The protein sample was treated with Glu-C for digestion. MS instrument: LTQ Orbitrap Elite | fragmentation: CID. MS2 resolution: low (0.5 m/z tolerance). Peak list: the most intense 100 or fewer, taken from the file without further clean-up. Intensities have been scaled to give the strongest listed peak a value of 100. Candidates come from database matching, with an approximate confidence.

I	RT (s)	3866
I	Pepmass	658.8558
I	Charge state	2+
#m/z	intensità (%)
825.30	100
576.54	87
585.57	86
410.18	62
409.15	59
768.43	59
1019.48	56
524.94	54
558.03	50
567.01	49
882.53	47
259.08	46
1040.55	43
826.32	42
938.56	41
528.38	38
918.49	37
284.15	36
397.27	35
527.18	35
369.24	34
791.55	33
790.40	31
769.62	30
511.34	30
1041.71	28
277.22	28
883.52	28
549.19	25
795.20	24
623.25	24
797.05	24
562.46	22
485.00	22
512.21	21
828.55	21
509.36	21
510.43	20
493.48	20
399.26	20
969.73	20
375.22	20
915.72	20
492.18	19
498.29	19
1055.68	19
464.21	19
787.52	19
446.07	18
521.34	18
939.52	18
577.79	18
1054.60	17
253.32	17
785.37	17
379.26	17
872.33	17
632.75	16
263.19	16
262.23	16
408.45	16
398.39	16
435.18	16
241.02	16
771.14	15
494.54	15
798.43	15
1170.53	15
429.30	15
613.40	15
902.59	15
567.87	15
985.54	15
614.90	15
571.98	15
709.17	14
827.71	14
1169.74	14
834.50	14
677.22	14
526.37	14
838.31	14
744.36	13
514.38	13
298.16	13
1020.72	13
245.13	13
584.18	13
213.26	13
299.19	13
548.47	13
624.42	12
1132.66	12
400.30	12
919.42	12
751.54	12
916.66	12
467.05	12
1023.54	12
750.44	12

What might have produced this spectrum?
ALLTQKLNSAEE
Assignment confidence: confident

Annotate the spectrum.
y2 (277.22), y4 (435.18), y5 (549.19), y7 (790.40), y8 (918.49), y9 (1019.48), y10 (1132.66), y10^2 (567.01), b3 (298.16), b4 (399.26), b5 (527.18), b7 (768.43), b8 (882.53), b10 (1040.55), b5-H2O (509.36), b7-H2O (750.44), b10-NH3 (1023.54), b7 isotope (769.62), b8 isotope (883.52), y8 isotope (919.42), b10 isotope (1041.71)

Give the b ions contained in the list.
b3, b4, b5, b7, b8 and b10.

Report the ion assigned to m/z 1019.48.
m/z 1019.48, ion y9, the last 9 residues (TQKLNSAEE), charge 1+.

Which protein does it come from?
Probable prefoldin subunit 3 (SPAC3H8.07c, Q10143), residues 119 to 130.